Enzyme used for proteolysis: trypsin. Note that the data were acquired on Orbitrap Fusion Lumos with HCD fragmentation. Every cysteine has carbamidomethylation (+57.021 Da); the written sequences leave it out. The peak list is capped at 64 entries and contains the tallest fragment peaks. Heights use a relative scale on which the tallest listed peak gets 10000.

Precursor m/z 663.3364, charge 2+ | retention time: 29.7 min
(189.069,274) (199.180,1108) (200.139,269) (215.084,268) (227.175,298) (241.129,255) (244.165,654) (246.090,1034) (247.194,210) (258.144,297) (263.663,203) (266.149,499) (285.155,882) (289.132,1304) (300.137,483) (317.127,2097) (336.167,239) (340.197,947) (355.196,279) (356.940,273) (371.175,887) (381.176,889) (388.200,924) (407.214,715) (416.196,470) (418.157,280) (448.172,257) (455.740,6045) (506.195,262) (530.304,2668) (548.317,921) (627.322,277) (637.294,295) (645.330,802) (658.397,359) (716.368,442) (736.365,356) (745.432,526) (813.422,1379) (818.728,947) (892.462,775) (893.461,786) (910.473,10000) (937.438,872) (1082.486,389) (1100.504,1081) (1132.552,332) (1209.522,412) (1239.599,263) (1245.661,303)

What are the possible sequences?
GMGAVPPAN[Deamidated]GGVAAR
Assignment confidence: 0.99

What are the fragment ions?
189.069 b2
246.090 b3
266.149 internal PPA
285.155 internal GGVA
289.132 a4
317.127 b4
381.176 internal PPAN[Deamidated]
388.200 a5
407.214 y9++
416.196 b5
455.740 y10++
530.304 y6
645.330 y7
716.368 y8
813.422 y9
910.473 y10

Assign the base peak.
It is y10 at m/z 910.473: the last 10 residues (PPANGGVAAR), charge 1+.

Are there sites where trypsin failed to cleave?
No missed sites.